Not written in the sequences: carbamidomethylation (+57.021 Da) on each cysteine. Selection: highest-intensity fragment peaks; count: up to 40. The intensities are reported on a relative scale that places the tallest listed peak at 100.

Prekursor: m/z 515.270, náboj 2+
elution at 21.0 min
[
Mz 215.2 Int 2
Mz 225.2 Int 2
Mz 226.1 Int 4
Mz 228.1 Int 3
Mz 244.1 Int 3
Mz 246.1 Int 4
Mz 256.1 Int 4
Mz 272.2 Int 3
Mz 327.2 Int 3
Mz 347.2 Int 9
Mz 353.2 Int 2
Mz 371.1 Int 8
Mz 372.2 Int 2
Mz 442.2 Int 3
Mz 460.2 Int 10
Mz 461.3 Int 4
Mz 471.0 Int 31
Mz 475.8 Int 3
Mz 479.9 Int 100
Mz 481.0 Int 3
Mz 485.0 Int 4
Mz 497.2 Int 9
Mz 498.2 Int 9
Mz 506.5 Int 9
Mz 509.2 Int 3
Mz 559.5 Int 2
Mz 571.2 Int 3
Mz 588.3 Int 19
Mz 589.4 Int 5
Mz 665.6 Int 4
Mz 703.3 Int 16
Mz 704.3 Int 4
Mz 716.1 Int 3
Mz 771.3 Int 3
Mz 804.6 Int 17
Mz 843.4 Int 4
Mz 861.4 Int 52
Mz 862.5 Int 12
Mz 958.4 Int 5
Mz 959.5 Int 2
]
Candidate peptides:
* APGTDQLTAR, secure, 99%
Theoretical neutral mass: 1028.5251 Da; Protein: Uncharacterized protein YvbT (yvbT, O32254); Species: Bacillus subtilis; Measured neutral mass: 1028.525 Da
Fragment assignments: 226.1 b3, 228.1 y2-H2O, 246.1 y2, 327.2 b4, 347.2 y3, 460.2 y4, 461.3 y4 M+1, 471.0 y9-H2O²⁺, 479.9 y9²⁺, 506.5 p-H2O²⁺, 571.2 y5-NH3, 588.3 y5, 589.4 y5 M+1, 703.3 y6, 704.3 y6 M+1, 804.6 y7, 843.4 y8-H2O, 861.4 y8, 862.5 y8 M+1, 958.4 y9, 959.5 y9 M+1

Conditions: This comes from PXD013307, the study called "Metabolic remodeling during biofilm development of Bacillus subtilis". Species sampled: Bacillus subtilis subsp. subtilis NCIB 3610 = ATCC 6051 = DSM 10. Sample conditions: strain: NCIB 3610; material: pellicle biofilm cells; time: 32 h. The proteins underwent trypsin digestion. Fragmentation technique: HCD. The fragment scans are low resolution (about ±0.5 m/z).